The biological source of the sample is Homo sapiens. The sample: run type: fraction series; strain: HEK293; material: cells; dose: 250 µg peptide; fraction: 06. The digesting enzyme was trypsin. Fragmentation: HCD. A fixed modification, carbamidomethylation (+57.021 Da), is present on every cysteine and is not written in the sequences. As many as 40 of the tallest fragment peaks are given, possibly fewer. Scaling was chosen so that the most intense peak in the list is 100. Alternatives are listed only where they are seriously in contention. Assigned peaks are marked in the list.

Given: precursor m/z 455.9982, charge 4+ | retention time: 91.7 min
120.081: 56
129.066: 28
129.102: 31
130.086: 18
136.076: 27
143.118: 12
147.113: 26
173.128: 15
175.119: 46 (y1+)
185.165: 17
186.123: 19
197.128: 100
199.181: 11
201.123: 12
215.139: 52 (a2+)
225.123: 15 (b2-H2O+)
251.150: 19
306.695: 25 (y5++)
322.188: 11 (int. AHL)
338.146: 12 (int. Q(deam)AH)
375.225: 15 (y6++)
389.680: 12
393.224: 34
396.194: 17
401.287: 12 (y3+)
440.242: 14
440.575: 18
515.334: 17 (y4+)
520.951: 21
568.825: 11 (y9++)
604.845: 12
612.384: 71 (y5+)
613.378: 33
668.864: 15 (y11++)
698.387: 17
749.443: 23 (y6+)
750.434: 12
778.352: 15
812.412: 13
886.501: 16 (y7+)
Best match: EIEIQ(deam)AHLHHPNILR
Probability: 99%
Other possibilities: none in contention
Modified residues: deamidation on Q5
Monoisotopic mass: 1819.9693 Da
Mass error: -3.1 ppm
Species: Homo sapiens
Observed mass: 1819.964 Da